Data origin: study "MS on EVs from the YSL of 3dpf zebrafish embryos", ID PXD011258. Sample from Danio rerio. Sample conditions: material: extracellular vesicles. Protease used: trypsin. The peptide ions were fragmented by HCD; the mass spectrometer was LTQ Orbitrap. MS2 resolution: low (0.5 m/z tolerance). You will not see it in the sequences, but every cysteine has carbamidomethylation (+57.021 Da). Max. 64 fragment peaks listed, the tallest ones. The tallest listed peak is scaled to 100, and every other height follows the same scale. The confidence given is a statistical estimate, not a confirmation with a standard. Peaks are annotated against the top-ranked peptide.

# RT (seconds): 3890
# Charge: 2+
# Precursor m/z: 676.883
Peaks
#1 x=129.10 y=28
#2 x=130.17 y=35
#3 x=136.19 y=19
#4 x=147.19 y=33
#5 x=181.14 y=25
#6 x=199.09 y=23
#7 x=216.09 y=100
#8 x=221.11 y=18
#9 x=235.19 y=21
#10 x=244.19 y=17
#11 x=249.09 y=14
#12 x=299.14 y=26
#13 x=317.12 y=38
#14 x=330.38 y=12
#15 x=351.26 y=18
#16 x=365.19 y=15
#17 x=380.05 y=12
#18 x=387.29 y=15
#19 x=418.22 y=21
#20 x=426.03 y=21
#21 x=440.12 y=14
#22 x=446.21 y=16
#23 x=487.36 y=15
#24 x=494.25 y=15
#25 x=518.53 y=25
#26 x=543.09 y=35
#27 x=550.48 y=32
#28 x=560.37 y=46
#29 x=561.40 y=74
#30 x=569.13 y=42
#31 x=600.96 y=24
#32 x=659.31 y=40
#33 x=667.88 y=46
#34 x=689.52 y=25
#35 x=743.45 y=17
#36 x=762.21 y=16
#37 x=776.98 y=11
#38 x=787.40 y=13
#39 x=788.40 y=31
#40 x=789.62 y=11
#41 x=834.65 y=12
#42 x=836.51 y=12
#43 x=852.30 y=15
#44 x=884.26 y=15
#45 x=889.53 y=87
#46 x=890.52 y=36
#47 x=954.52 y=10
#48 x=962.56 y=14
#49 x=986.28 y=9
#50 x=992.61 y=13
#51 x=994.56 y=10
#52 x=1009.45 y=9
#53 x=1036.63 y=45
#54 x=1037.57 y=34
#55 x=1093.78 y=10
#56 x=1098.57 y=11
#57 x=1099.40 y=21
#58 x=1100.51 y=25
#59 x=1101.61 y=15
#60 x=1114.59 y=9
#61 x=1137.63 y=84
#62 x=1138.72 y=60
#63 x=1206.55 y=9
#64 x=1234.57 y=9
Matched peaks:
- y1, 147.19
- y3, 351.26
- y5, 561.40
- y6, 689.52
- y7, 788.40
- y8, 889.53
- y9, 1036.63
- y10, 1137.63
- b2, 216.09
- b3, 317.12
- b11, 1206.55
- y1-H2O, 129.10
- b2-NH3, 199.09
- b3-H2O, 299.14
- b4-H2O, 446.21
- precursor-H2O^2, 667.88
- y8+i, 890.52
- y9+i, 1037.57
- y10+i, 1138.72
Interpretation: SQTFTVKPIGFK
Estimated confidence: very high, 99%
Competing matches: none
Modified residues: none
Calculated monoisotopic mass: 1351.7500 Da
Share of listed intensity explained: 50%
Bonds covered: 8 of 11
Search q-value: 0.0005
Source protein: Integrin beta (itgb3a, Q3LTM4)
Position in protein: 434-445
Taxon: Danio rerio
Observed mass: 1351.751 Da
Residues the ladder does not order: S1-Q2, P8-I9, G10-F11